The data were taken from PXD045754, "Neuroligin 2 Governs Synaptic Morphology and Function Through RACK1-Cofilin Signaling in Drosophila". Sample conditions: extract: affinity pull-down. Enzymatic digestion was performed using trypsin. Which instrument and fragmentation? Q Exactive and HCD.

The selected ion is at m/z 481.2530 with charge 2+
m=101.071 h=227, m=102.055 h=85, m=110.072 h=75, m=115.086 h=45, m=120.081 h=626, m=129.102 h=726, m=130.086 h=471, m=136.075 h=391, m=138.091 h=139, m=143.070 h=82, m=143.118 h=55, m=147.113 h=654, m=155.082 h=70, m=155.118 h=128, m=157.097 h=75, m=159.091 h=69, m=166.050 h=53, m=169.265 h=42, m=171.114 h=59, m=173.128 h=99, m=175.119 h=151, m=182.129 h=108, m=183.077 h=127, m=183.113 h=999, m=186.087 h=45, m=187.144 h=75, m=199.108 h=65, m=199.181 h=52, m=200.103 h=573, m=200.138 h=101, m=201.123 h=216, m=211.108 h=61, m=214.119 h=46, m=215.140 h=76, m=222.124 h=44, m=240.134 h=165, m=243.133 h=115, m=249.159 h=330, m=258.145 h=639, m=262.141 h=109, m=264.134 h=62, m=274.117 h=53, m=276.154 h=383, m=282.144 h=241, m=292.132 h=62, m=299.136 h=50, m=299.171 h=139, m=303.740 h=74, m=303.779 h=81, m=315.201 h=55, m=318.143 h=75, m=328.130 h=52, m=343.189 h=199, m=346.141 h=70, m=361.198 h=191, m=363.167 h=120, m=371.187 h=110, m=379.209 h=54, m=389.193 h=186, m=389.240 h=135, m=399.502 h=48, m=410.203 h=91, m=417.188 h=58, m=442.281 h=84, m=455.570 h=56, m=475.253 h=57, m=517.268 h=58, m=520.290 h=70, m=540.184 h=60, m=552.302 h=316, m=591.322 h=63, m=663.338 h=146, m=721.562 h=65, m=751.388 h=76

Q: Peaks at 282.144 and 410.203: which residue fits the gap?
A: The difference is 128.059, which corresponds to glutamine (Q), residue mass 128.059.

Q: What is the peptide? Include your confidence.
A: [Gln->pyro-Glu]-QVAQYIEK - 99%

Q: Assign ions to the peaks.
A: 101.071 immonium Q; 102.055 immonium E; 129.102 y1-H2O; 130.086 y1-NH3; 136.075 immonium Y; 147.113 y1; 183.113 a2; 211.108 b2; 258.145 y2-H2O; 264.134 b3-H2O; 276.154 y2; 282.144 b3; 299.171 VAQ internal; 363.167 AQY internal; 389.240 y3; 410.203 b4; 552.302 y4; 663.338 y5-NH3

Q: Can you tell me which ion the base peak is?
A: Peak m/z 183.113 -> a2: the first 2 residues (QV), charge 1+, minus CO.